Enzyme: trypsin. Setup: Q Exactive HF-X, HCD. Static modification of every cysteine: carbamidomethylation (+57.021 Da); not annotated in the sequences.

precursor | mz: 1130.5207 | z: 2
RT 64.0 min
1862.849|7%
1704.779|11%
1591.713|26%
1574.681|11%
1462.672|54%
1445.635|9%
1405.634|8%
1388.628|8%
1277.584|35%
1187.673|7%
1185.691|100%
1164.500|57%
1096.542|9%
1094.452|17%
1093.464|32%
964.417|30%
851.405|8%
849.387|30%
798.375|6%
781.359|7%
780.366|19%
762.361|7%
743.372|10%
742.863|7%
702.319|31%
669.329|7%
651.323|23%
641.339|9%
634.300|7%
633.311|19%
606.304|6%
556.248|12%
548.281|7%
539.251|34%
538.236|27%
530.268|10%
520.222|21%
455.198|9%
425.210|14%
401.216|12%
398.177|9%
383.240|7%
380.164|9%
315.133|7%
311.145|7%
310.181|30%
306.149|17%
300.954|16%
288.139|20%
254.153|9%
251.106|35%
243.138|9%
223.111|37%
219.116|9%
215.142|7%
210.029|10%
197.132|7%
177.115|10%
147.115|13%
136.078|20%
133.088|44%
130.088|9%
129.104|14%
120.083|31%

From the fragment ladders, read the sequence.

Given a precursor m/z of 1130.5207 and a charge of 2+, the neutral mass equals 2259.027 Da.

y series, read from the C-terminus, beginning at water plus a proton (19.018):
y1 147.115: +128.097 = K
y2 310.181: +163.066 = Y
y3 425.210: +115.029 = D
y4 539.251: +114.041 = N
y5 702.319: +163.068 = Y
y6 849.387: +147.068 = F
y7 964.417: +115.030 = D
y8 1093.464: +129.047 = E
y9 1164.500: +71.036 = A
y10 1277.584: +113.084 = L/I
y11 1405.634: +128.050 = Q
y12 1462.672: +57.038 = G
y13 1591.713: +129.041 = E
y14 1704.779: +113.066 = L/I
y16 1862.849: +158.070 = a mass that would fit A + S, or G + T
End of the y ladder to MH+: 397.19 = an unread stretch

From the N-terminus, the b series, with one proton (1.007) as its origin:
b2 251.106: +250.099 = a mass that would fit S + Y
b3 398.177: +147.071 = F
b4 455.198: +57.021 = G
b5 556.248: +101.050 = T
b6 669.329: +113.081 = L/I
b7 798.375: +129.046 = E
b? 1096.542: +298.167 = an unread stretch

Putting the steps together: (250.099 Da)FGTLEGQLAEDFYNDYK. This is not a full sequence. Leu and Ile weigh the same, so both are written L.

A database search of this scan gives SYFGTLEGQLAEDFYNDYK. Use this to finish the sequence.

Gap 250.099 -> SY (250.095)
The whole peptide comes to 2259.001 Da, against 2259.027 measured.

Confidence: confident, 99%
Ions assigned: Imm-F at 120.083, y1-H2O at 129.104, y1-NH3 at 130.088, Imm-Y at 136.078, y1 at 147.115, TL-H2O internal at 197.132, TL internal at 215.142, a2 at 223.111, LE internal at 243.138, b2 at 251.106, FGT-H2O internal at 288.139, FGT internal at 306.149, y2 at 310.181, YF internal at 311.145, EGQ internal at 315.133, b3-H2O at 380.164, b3 at 398.177, y3 at 425.210, b4 at 455.198, b5-H2O at 538.236, y4 at 539.251, b5 at 556.248, a6 at 641.339, b6-H2O at 651.323, b6 at 669.329, y5 at 702.319, b7-H2O at 780.366, b7 at 798.375, y6 at 849.387, y7 at 964.417, y8 at 1093.464, b10 at 1096.542, y9 at 1164.500, y10 at 1277.584, y11-NH3 at 1388.628, y11 at 1405.634, y12-NH3 at 1445.635, y12 at 1462.672, y13-NH3 at 1574.681, y13 at 1591.713, y14 at 1704.779, y16 at 1862.849